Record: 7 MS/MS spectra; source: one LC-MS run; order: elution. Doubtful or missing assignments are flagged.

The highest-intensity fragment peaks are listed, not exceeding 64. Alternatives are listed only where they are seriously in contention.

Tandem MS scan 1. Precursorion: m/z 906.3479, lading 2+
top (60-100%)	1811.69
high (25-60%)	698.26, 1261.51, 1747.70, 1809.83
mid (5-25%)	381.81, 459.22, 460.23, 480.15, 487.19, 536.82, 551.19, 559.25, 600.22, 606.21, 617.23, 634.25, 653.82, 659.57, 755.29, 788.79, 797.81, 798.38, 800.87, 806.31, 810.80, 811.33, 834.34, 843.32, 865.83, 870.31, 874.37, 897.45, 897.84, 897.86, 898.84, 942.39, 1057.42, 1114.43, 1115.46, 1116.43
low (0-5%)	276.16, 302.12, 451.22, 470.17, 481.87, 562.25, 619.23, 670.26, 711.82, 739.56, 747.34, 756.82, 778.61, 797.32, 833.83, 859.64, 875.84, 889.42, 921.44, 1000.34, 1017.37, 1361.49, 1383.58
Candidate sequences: {"MAM[+31.9898]NAFGDM[+15.9949]TNEEFR": "20%", "M[+31.9898]AMNAFGDM[+15.9949]TNEEFR": "20%"}
Peak annotations (top candidate):
* 451.22 = y3
* 480.15 = b4
* 551.19 = b5
* 562.25 = y4-H2O
* 698.26 = b6
* 755.29 = b7
* 870.31 = b8
* 897.84 = precursor-NH3²⁺
* 942.39 = y7
* 1000.34 = b9-NH3
* 1057.42 = y8
* 1114.43 = y9
* 1261.51 = y10
* 1361.49 = b12
* 1811.69 = precursor

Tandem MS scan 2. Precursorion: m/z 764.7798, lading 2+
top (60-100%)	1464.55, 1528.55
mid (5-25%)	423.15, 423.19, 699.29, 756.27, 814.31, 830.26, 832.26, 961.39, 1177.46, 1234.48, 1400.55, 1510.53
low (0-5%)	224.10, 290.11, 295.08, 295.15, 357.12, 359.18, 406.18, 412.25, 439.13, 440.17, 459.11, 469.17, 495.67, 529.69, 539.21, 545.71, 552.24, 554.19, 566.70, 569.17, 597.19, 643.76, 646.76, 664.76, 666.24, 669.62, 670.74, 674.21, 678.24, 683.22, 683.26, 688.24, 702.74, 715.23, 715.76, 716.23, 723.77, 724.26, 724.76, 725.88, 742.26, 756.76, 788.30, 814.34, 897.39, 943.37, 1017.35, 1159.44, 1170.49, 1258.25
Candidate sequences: {"M[+31.9898]MGSEFDFEEM[+15.9949]K": "75%", "MM[+31.9898]GSEFDFEEM[+15.9949]K": "15%"}
Peak annotations (top candidate):
* 295.08 = b2
* 423.19 = y3
* 439.13 = b4
* 539.21 = int. EFDF
* 545.71 = y8²⁺
* 552.24 = y4
* 683.26 = y11²⁺
* 699.29 = y5
* 715.23 = b6
* 756.27 = precursor-NH3²⁺
* 814.34 = y6
* 830.26 = b7
* 897.39 = y7-CH4SO
* 943.37 = y7-H2O
* 961.39 = y7
* 1159.44 = y9-H2O
* 1170.49 = y10-CH4SO
* 1177.46 = y9
* 1234.48 = y10
* 1528.55 = precursor

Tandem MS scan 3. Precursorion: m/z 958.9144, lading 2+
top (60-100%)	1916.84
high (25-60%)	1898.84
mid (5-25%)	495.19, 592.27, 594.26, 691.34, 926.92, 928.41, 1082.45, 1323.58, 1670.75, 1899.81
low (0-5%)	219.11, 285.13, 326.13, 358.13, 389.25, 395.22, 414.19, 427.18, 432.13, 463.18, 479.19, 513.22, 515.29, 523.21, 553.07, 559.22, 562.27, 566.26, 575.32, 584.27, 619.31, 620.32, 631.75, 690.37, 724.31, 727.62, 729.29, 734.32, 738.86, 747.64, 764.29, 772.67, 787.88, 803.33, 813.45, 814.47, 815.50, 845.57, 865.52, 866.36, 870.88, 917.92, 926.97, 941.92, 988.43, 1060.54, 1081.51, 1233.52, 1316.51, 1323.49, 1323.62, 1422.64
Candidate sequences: {"MVTM[+31.9898]VEIDQM[+15.9949]VIDGC[+57.0215]K": "30%", "M[+31.9898]VTMVEIDQM[+15.9949]VIDGC[+57.0215]K": "5%"}
Peak annotations (top candidate):
* 479.19 = y4
* 495.19 = b4
* 566.26 = a5
* 592.27 = y5
* 594.26 = b5
* 691.34 = y6
* 926.92 = precursor-CH4SO²⁺
* 1323.58 = y11
* 1422.64 = y12
* 1916.84 = precursor

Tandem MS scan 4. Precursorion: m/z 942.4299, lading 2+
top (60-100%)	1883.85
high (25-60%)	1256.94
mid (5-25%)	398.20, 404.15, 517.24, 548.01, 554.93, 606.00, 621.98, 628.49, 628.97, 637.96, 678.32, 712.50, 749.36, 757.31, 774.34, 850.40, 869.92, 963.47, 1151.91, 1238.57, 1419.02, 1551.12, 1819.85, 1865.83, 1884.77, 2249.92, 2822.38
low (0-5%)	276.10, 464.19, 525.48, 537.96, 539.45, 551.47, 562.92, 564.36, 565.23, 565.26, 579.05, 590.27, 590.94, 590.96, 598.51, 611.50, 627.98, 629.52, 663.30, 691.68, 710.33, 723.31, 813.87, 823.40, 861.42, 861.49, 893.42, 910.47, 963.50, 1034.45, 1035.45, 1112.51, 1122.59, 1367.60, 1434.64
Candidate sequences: {"M[+15.9949]QQLEQM[+31.9898]LTALDQMR": "30%", "M[+15.9949]QQLEQMLTALDQM[+31.9898]R": "10%"}
Peak annotations (top candidate):
* 276.10 = b2
* 404.15 = b3
* 517.24 = b4
* 710.33 = b6-CH4SO
* 757.31 = b6-NH3
* 774.34 = b6
* 1238.57 = y10
* 1367.60 = y11
* 1883.85 = precursor

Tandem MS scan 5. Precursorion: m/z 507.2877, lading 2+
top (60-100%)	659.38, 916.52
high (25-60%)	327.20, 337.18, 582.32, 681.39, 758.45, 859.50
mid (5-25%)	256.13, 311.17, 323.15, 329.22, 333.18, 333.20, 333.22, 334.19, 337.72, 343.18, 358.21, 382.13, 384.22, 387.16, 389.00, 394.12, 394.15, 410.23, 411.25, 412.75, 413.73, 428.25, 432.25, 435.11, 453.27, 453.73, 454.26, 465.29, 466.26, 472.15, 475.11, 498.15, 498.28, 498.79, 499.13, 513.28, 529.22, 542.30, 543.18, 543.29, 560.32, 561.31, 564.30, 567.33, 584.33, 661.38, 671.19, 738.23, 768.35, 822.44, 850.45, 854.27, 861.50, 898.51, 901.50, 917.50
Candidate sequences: {"PGTVVQVWK": "99%"}
Modified residues: none | Theoretical neutral mass: 1012.5706 Da | Share of listed intensity explained: 55%
Peak annotations:
* 256.13 = b3
* 327.20 = int. VVQ
* 333.20 = y2
* 337.18 = b4-H2O
* 432.25 = y3
* 498.28 = precursor-H2O²⁺
* 498.79 = precursor-NH3²⁺
* 513.28 = int. VQVW
* 543.29 = y4-NH3
* 560.32 = y4
* 564.30 = b6-H2O
* 582.32 = b6
* 659.38 = y5
* 681.39 = b7
* 758.45 = y6
* 850.45 = b8-NH3
* 859.50 = y7
* 898.51 = y8-H2O
* 916.52 = y8

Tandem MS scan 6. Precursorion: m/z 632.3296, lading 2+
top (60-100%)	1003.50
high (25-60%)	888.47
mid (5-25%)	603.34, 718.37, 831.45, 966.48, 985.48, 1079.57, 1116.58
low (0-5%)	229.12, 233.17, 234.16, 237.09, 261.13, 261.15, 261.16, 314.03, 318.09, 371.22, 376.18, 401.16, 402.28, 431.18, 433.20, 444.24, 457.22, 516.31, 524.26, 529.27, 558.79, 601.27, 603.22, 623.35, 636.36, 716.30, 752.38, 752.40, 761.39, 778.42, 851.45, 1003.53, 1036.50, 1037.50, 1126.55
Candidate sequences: {"FDLDVAVKDNK": "45%", "FLDDVAVKDNK": "30%"}
Peak annotations (top candidate):
* 261.16 = y2
* 376.18 = b3
* 558.79 = y10²⁺
* 603.34 = y5
* 888.47 = b8
* 985.48 = b9-H2O
* 1003.50 = b9
* 1116.58 = y10

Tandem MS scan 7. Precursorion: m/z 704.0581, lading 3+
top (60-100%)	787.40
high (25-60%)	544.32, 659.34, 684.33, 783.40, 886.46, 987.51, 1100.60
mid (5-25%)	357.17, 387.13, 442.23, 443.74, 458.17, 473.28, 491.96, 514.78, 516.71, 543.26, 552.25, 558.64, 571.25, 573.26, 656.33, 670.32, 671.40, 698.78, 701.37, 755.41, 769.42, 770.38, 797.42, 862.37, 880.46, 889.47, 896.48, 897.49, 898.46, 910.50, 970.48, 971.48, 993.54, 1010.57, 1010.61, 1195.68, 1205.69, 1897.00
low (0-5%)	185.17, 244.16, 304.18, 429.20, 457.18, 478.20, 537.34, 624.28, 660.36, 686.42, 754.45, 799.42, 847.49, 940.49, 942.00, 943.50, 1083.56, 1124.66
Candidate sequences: {"VLLPEC[+57.0215]ALLLTVQDAGLQR selected as M+1": "99%"}
Modified residues: carbamidomethylation on C6 | Theoretical neutral mass: 2108.1664 Da | Share of listed intensity explained: 63%
Peak annotations:
* 185.17 = a2
* 357.17 = int. DAGL
* 387.13 = int. PEC[+57.0215]
* 473.28 = y4
* 544.32 = y5
* 571.25 = int. PEC[+57.0215]AL
* 659.34 = y6
* 684.33 = int. PEC[+57.0215]ALL
* 783.40 = b7
* 787.40 = y7
* 886.46 = y8
* 896.48 = b8
* 897.49 = b8 M+1
* 940.49 = y17-NH3²⁺
* 970.48 = y9-NH3
* 971.48 = y9-NH3 M+1
* 987.51 = y9
* 1083.56 = y10-NH3
* 1100.60 = y10
* 1205.69 = b11-H2O
* 1897.00 = y17

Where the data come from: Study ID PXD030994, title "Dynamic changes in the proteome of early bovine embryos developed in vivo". Species of origin: Bos taurus. The sample: strain: Holstein (donor dams); material: pooled embryos; setting: developed in vivo; time: blastocyst. The proteins were cleaved with trypsin. Instrument for these spectra: timsTOF Pro.